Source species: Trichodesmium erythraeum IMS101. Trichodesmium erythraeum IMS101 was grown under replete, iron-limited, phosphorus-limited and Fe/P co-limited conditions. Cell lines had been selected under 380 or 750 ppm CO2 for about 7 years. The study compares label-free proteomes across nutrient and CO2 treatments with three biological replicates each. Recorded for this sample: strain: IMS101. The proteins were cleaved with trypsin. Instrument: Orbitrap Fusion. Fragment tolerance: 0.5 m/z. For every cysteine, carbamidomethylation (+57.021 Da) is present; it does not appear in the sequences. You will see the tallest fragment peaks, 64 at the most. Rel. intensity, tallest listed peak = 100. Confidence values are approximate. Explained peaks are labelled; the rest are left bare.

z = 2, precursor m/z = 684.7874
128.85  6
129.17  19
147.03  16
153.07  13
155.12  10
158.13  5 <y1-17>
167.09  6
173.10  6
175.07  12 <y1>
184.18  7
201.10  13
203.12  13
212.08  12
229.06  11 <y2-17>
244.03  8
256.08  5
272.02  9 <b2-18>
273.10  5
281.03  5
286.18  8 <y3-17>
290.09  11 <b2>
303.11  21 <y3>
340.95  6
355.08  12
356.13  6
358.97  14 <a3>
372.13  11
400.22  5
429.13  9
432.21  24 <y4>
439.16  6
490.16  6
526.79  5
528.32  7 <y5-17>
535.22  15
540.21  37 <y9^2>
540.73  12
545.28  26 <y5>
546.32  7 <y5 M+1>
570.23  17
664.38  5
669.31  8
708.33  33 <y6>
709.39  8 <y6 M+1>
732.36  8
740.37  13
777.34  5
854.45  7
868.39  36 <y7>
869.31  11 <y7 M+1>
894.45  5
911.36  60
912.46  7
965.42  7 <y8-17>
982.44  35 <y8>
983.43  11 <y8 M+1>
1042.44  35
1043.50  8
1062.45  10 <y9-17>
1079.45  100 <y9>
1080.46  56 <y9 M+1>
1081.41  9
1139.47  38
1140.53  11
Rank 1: ECPNCYLEGAR
Confidence: 0.99
Modified residues: only the fixed ones
Error: +0.3 ppm
Share of listed intensity explained: 51%
Bonds covered: 8 of 10
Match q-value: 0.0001
From protein: Pentapeptide repeat (Tery_1987, Q113T6)
Protein positions: 18-28
Taxon: Trichodesmium erythraeum
Measured neutral mass: 1367.560 Da
Residues whose order the peaks leave open: E1-C2, G9-A10